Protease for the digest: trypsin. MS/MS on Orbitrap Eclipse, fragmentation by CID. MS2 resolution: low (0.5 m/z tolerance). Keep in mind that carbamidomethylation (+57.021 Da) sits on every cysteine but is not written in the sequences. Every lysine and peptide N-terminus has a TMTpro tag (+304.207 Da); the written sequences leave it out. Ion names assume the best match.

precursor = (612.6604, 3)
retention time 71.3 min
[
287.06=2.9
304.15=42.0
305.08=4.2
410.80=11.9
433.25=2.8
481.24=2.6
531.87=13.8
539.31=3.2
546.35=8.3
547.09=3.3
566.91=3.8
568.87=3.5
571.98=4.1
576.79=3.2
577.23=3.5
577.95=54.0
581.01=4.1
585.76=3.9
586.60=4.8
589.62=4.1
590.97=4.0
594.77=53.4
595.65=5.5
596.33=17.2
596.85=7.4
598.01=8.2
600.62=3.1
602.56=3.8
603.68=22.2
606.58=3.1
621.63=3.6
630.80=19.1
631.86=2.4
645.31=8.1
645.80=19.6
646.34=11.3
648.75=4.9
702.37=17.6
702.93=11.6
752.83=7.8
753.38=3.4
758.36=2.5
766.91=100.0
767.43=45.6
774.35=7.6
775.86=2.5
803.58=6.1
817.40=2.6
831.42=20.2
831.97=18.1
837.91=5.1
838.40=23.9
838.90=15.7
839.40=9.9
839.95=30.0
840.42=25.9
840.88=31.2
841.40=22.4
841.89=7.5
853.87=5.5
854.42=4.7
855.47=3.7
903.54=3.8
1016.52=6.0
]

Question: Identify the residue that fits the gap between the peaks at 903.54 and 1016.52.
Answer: With a residue mass of 113.08, leucine or isoleucine (L/I) matches the gap of 112.98.

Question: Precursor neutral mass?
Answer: By the relation M = (m/z − 1.00728) × 3, M is 1834.959 Da.

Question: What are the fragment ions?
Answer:
304.15  y2 +ER
433.25  y3 +E
546.35  y4 +L
645.31  y5 +V
774.35  y6 +E
903.54  y7 +E
1016.52  y8 +L
410.80  b4^2
531.87  b6^2 +LE
596.33  b7^2 +E
645.80  b8^2 +V
702.37  b9^2 +L
766.91  b10^2 +E
831.42  b11^2 +E

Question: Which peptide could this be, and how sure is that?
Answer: TREELEEVLEER (99%)

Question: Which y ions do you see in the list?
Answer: y2, y3, y4, y5, y6, y7 and y8.

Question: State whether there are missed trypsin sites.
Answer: Yes, 1; the enzyme did not cut after R2.